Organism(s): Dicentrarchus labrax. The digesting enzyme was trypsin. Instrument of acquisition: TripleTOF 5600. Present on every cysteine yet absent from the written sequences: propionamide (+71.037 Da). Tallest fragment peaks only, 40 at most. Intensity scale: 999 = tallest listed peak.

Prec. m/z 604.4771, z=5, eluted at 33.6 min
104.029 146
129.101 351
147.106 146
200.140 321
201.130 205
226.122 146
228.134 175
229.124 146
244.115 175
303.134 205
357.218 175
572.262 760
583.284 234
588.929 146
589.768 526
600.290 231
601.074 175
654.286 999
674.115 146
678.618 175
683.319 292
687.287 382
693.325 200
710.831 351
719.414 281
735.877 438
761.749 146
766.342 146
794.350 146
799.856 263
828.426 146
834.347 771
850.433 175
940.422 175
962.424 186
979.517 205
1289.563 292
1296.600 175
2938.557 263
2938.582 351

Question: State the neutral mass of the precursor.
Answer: Evaluating 5 × (m/z − 1.00728) gives 3017.349 Da.

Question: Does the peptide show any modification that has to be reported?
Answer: Nope.

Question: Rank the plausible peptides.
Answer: DKINELHEWMCQLESEKFDHMER 0.98

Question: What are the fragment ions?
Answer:
ion	m/z
int IN-CO	200.140
b2-H2O	226.122
int IN	228.134
b3	357.218
y4	572.262
b9^2	583.284
y9^2	589.768
b5	600.290
prec-NH3^5	601.074
y10^2	654.286
y5	687.287
y11^2	710.831
y12-NH3^2	766.342
b12^2	799.856
y6	834.347
b7	850.433
y10-H2O	1289.563
b10	1296.600

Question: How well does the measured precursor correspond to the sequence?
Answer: Calc. m/z 604.4767, error +0.7 ppm.

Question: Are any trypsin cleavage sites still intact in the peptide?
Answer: 2 found, after K2 and K17.

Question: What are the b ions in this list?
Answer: b3, b5, b7, b9, b10 and b12.